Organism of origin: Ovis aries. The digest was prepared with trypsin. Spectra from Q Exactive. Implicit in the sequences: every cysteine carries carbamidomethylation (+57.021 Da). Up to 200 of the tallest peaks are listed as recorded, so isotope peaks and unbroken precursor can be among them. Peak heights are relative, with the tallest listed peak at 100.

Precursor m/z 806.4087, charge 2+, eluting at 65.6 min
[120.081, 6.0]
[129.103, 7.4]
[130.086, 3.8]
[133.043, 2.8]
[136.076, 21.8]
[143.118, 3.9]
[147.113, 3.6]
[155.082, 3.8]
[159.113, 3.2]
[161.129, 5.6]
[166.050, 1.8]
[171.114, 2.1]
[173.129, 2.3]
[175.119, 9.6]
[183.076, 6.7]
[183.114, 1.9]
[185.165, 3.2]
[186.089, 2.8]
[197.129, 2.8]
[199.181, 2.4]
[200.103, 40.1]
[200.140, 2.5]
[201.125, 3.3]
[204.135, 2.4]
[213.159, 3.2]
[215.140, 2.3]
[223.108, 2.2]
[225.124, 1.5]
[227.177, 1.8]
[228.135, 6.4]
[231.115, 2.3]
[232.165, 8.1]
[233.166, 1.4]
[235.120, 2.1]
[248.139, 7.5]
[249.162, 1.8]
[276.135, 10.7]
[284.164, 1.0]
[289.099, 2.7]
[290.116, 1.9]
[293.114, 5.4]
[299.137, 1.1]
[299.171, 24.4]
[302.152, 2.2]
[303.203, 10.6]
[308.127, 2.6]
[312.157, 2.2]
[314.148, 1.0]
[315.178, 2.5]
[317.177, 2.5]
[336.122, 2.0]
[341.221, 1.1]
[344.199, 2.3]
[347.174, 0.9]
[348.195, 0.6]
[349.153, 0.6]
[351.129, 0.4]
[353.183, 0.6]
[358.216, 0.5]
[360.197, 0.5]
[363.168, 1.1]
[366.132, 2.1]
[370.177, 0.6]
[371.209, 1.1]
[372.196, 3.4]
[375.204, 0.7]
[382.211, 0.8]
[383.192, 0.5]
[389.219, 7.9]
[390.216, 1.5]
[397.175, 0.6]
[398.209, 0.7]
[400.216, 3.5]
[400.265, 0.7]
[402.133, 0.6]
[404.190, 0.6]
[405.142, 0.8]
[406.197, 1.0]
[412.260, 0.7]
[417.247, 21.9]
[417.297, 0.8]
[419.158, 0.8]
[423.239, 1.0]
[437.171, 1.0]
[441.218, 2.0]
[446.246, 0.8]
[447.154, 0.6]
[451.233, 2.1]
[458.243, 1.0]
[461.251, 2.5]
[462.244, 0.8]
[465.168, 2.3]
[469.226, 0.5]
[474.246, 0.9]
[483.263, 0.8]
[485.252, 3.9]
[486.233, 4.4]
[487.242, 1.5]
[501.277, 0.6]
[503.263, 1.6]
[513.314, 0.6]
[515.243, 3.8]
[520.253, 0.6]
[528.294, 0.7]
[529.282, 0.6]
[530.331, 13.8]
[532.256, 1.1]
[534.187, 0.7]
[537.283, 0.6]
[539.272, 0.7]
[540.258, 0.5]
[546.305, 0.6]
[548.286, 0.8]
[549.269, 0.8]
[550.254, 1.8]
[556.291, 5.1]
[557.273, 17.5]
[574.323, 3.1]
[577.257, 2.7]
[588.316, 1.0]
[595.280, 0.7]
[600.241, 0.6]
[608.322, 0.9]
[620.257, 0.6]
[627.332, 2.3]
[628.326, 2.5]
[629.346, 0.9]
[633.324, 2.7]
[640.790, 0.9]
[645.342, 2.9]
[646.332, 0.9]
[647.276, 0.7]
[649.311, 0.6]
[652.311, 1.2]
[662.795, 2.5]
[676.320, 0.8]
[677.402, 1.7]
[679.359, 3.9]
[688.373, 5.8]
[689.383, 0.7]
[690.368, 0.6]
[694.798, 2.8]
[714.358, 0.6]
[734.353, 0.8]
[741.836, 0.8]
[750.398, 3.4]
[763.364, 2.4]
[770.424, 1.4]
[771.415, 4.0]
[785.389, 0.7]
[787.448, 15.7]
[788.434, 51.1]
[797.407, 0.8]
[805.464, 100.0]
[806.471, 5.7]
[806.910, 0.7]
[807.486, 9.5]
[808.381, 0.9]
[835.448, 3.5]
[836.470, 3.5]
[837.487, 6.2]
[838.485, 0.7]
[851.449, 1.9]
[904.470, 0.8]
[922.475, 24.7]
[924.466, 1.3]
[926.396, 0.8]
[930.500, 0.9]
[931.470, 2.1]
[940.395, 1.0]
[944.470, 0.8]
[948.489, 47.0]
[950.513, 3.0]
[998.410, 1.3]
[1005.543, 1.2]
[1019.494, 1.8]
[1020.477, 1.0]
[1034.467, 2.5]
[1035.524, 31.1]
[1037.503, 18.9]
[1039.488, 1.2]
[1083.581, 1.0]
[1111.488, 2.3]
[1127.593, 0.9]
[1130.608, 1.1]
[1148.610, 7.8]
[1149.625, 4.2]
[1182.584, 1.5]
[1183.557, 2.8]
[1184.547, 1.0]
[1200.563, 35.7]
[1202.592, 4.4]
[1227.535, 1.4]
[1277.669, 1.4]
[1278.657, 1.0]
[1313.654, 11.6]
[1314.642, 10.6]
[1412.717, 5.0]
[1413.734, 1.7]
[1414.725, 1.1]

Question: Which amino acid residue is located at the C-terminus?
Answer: Arginine, i.e. R.

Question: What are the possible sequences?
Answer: AQVIYDSFNLASAGR
Posterior probability: 99%

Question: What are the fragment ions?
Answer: 120.08 (Imm-F), 136.08 (Imm-Y), 175.12 (y1), 183.08 (b2-NH3), 200.10 (b2), 299.17 (b3), 341.22 (internal QVI), 349.15 (internal SFN), 366.13 (internal YDS), 372.20 (y4-H2O), 375.20 (internal FNL), 412.26 (b4), 461.25 (y5), 574.32 (y6), 688.37 (y7), 797.41 (prec-H2O++), 835.45 (y8), 904.47 (y9-H2O), 922.48 (y9), 1019.49 (y10-H2O), 1020.48 (b9-H2O), 1037.50 (y10), 1200.56 (y11), 1313.65 (y12), 1412.72 (y13)

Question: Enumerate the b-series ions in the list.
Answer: b2, b3 and b4.

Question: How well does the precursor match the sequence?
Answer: With a calculated m/z of 806.4099, the error comes to -1.5 ppm.

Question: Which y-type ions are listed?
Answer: y1, y5, y6, y7, y8, y9, y10, y11, y12 and y13.

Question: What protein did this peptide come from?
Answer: Alanyl aminopeptidase, membrane (ANPEP, A0AC11BTN1), residues 663 to 677 (other genes whose proteins hold it: 1).